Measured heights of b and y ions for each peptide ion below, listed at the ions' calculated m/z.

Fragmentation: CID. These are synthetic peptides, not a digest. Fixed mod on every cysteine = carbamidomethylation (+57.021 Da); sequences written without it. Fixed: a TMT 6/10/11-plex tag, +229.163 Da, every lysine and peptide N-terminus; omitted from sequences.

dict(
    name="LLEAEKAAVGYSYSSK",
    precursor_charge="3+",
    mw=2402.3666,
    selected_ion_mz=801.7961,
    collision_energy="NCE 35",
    moz=np.array([343.25,376.28,456.34,463.31,550.34,571.86,585.38,607.38,642.90,656.42,692.43,713.40,720.94,785.46,809.96,845.99,874.49,910.00,927.52,963.50,971.04,974.53,1014.56,1020.52,1031.07,1119.59,1190.63,1261.66,1284.79,1383.86]),
    int=np.array([0.118,0.147,0.088,0.088,0.206,0.265,0.177,0.323,1.000,0.059,0.500,0.206,0.471,0.147,0.118,0.235,0.088,0.294,0.059,0.147,0.118,0.177,0.059,0.588,0.382,0.206,0.118,0.088,0.059,0.029]),
    ann=["b1","y1","b2","y2","y3","b6^2+","b3","b7^2+","b8^2+","b4","b9^2+","y4","b10^2+","b5","y11^2+","b12^2+","y12^2+","y13^2+","b13^2+","y6","b14^2+","y14^2+","b15^2+","y7","y15^2+","y8","y9","y10","b8","b9"]
)

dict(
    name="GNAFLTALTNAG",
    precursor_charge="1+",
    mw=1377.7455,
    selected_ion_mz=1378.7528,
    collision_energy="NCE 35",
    moz=np.array([401.23,472.27,619.34,647.34,732.42,833.47,904.51,1017.59,1092.57,1118.64,1232.68,1303.72]),
    int=np.array([0.030,0.130,0.390,0.010,0.500,0.530,0.820,1.000,0.010,0.520,0.610,0.910]),
    ann=["b2","b3","b4","y7","b5","b6","b7","b8","y11","b9","b10","b11"]
)

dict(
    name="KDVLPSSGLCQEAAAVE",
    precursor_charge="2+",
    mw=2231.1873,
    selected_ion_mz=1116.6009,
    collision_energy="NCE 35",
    moz=np.array([587.43,621.88,678.42,702.46,758.43,801.52,822.46,877.37,886.98,914.61,922.50,958.02,993.54,1043.07,1098.69,1185.72,1242.75,1318.59,1355.83,1431.68,1515.86,1643.92]),
    int=np.array([0.020,0.010,0.020,0.090,0.040,0.070,0.080,0.020,0.200,0.280,0.430,0.730,1.000,0.550,0.030,0.020,0.010,0.090,0.050,0.010,0.020,0.010]),
    ann=["b1","b8^2+","b9^2+","b2","b10^2+","b3","b11^2+","y8","b12^2+","b4","b13^2+","b14^2+","b15^2+","b16^2+","b6","b7","b8","y13","b9","y14","b10","b11"]
)

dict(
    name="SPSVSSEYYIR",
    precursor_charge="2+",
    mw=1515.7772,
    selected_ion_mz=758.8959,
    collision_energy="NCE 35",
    moz=np.array([288.20,317.20,414.26,451.27,501.29,600.36,614.33,687.39,743.37,774.42,830.40,903.46,917.44,1016.50,1066.53,1103.54,1200.59,1229.59,1342.67]),
    int=np.array([0.030,0.420,0.030,0.020,0.100,0.150,0.520,0.300,0.360,0.100,0.100,0.580,0.240,0.050,0.300,0.090,1.000,0.220,0.140]),
    ann=["y2","b1","b2","y3","b3","b4","y4","b5","y5","b6","y6","b7","y7","y8","b8","y9","y10","b9","b10"]
)

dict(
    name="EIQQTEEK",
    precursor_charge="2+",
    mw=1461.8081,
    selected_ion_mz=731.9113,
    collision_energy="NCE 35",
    moz=np.array([359.21,368.21,376.28,432.24,472.30,496.27,505.32,552.81,600.36,634.36,735.41,829.46,863.47,958.50,991.53,1087.55,1104.61]),
    int=np.array([0.786,0.036,1.000,0.107,0.679,0.071,0.857,0.107,0.857,0.571,0.036,0.250,0.286,0.536,0.464,0.464,0.536]),
    ann=["b1","y4^2+","y1","y5^2+","b2","y6^2+","y2","y7^2+","b3","y3","y4","b5","y5","b6","y6","b7","y7"]
)

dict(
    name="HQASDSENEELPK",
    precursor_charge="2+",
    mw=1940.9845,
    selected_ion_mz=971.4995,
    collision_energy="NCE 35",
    moz=np.array([367.23,376.28,473.33,495.29,566.32,586.41,587.81,614.28,653.36,678.80,715.46,735.34,768.38,783.87,788.39,844.50,855.42,958.54,984.46,1087.58,1098.50,1174.62,1227.54,1289.64,1356.59,1376.67,1447.71,1469.67,1566.72,1575.77]),
    int=np.array([0.130,0.150,1.000,0.170,0.110,0.200,0.040,0.040,0.070,0.040,0.140,0.010,0.850,0.010,0.010,0.070,0.050,0.090,0.120,0.040,0.100,0.610,0.180,0.060,0.470,0.130,0.180,0.690,0.010,0.090]),
    ann=["b1","y1","y2","b2","b3","y3","y8^2+","b9^2+","b4","b10^2+","y4","b11^2+","b5","b12^2+","y12^2+","y5","b6","y6","b7","y7","b8","y8","b9","y9","b10","y10","y11","b11","b12","y12"]
)

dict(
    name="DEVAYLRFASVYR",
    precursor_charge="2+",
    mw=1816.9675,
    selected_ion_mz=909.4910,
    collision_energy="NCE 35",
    moz=np.array([345.20,474.24,506.29,524.28,538.80,573.31,595.32,644.35,647.85,672.87,691.37,737.40,740.90,742.39,807.41,822.44,920.49,1076.59,1245.67,1344.74,1473.78,1480.80,1643.86]),
    int=np.array([0.060,0.070,0.010,0.010,0.010,0.040,0.020,0.050,0.010,0.080,0.030,1.000,0.050,0.090,0.060,0.140,0.030,0.030,0.010,0.020,0.010,0.010,0.050]),
    ann=["b1","b2","y8^2+","y4","b7^2+","b3","y5","b4","b9^2+","y11^2+","b10^2+","y12^2+","b11^2+","y6","b5","b12^2+","b6","b7","y10","y11","y12","b11","b12"]
)

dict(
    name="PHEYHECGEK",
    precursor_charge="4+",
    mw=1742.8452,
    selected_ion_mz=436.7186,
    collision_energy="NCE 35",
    moz=np.array([188.64,232.64,253.16,281.67,297.17,298.49,327.22,330.16,341.50,361.69,376.28,378.70,384.52,394.84,413.85,426.21,427.53,447.23,456.87,464.28,473.22,494.74,505.32,511.75,562.34,576.27,591.76,593.32,620.27,640.79,684.80,722.37,756.39,851.41]),
    int=np.array([0.020,0.280,0.010,0.020,0.140,0.040,0.020,0.040,0.200,0.140,1.000,0.070,0.050,0.770,0.520,0.160,0.430,0.310,0.730,0.160,0.040,0.100,0.270,0.540,0.530,0.270,0.170,0.100,0.340,0.430,0.030,0.060,0.260,0.030]),
    ann=["y1^2+","b2^2+","y2^2+","y3^2+","b3^2+","b5^3+","b1","y6^3+","b6^3+","y4^2+","y1","b4^2+","y7^3+","b7^3+","b8^3+","y5^2+","y8^3+","b5^2+","b9^3+","b2","y9^3+","y6^2+","y2","b6^2+","y3","y7^2+","b7^2+","b3","b8^2+","y8^2+","b9^2+","y4","b4","y5"]
)

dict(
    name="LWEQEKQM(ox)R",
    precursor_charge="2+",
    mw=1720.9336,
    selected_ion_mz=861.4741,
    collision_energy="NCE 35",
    moz=np.array([658.38,690.35,786.43,915.48]),
    int=np.array([0.500,1.000,0.250,0.500]),
    ann=["b3","y8^2+","b4","b5"]
)

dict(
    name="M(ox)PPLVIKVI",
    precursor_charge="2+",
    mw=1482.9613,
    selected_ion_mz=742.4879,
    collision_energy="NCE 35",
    moz=np.array([377.21,474.26,554.39,588.43,627.41,676.94,684.40,701.51,783.46,800.58,896.55,913.66,1010.72,1107.77]),
    int=np.array([0.290,0.010,0.420,0.060,0.200,0.230,0.020,0.120,0.030,0.040,0.030,0.020,0.050,1.000]),
    ann=["b1","b2","y8^2+","y3","b7^2+","b8^2+","b4","y4","b5","y5","b6","y6","y7","y8"]
)

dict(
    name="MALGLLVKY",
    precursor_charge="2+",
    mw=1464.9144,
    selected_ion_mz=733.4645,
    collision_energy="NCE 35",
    moz=np.array([361.21,376.25,432.25,432.79,517.84,539.34,545.33,553.36,602.35,638.41,642.93,715.44,751.49,828.52,864.58,921.60,927.59,1034.68,1105.72]),
    int=np.array([0.240,0.010,0.420,0.060,0.090,0.490,0.400,0.040,0.320,0.360,1.000,0.660,0.300,0.360,0.120,0.610,0.300,0.290,0.350]),
    ann=["b1","y4^2+","b2","y5^2+","y7^2+","y2","b3","y8^2+","b4","y3","b8^2+","b5","y4","b6","y5","y6","b7","y7","y8"]
)

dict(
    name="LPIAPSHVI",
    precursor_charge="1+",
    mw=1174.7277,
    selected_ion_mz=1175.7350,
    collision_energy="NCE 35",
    moz=np.array([343.25,368.23,440.31,552.31,553.39,623.35,624.43,721.48,736.44,808.51,833.49,945.57,1044.64]),
    int=np.array([0.060,0.020,0.040,0.240,0.270,0.160,0.690,0.020,0.010,0.110,1.000,0.620,0.960]),
    ann=["b1","y3","b2","y5","b3","y6","b4","b5","y7","b6","y8","b7","b8"]
)